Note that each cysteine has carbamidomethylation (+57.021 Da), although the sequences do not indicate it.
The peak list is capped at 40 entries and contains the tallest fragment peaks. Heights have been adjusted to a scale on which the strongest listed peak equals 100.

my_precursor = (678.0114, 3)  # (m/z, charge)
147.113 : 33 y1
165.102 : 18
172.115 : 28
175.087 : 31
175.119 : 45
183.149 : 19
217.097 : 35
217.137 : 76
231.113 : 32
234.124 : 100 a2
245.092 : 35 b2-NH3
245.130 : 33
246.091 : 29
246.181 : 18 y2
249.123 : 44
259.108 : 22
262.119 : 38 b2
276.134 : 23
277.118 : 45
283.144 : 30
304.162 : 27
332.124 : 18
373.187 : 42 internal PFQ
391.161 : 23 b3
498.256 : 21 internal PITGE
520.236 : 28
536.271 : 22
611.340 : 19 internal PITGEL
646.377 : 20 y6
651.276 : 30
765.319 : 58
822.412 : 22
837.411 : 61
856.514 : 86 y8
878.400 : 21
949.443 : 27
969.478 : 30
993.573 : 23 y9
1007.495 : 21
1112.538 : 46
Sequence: NFEFEPFQHPITGELVK (high, 90%)
Modified residues: none | Molecular formula: C96H138N22O27 | Bonds covered: 7 of 16 | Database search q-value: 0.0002 | Neutral mass: 2031.012 Da | Order not shown by the fragments: N1-F2, F4-Q8, P10-I11, T12-L15
Probably co-isolated: NQITHIDFLAINMSEER, charge 3, m/z 677.67; its peaks: 175.119 is y1; 304.162 is y2; 520.236 is y4; 651.276 is y5; 765.319 is y6; 822.412 is b7; 878.400 is y7; 949.443 is y8; 969.478 is b8

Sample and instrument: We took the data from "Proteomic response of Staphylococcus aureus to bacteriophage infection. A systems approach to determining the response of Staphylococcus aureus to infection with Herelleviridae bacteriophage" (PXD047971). The biological source of the sample is Staphylococcus aureus. Experimental condition: strain: SA191REV (sequence type 239); material: cells; medium: LB. For digestion, trypsin was used. Source instrument: Q Exactive HF.